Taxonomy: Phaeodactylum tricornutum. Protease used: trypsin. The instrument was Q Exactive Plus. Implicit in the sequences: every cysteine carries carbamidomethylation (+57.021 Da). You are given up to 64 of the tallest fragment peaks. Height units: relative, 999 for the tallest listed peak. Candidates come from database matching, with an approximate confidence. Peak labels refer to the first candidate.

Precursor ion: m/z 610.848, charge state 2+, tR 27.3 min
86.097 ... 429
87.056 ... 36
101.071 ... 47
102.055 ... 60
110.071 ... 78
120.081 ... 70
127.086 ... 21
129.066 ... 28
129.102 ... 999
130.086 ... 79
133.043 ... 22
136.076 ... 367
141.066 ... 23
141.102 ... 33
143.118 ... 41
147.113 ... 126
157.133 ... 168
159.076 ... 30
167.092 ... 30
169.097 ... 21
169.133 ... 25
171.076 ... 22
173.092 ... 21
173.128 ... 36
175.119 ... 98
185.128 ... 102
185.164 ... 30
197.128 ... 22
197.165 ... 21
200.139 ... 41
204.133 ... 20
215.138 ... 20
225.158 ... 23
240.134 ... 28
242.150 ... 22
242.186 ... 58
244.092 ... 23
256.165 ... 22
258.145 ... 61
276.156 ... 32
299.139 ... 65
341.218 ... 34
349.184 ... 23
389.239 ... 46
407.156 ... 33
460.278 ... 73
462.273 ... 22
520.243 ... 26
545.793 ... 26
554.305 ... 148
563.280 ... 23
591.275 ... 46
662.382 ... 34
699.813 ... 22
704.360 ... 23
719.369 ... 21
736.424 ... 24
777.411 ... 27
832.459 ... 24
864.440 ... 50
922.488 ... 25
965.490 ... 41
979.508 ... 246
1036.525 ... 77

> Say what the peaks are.
y1 147.11
y2 276.16
y3 389.24
y4 460.28
y6 736.42
y8 922.49
y9 979.51
y10++ 554.31
b2 242.19
b8 832.46
y1-H2O 129.10
y1-NH3 130.09
y2-H2O 258.15
y10-NH3++ 545.79
b2-NH3 225.16
internal GGE 244.09
internal GGEY 407.16
Imm-L/I 86.10
Imm-E 102.06
Imm-Y 136.08

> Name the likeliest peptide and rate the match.
LKGGEYIALEK (secure, 99%)

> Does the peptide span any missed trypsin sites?
The sequence shows 1: after K2.

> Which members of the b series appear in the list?
b2 and b8.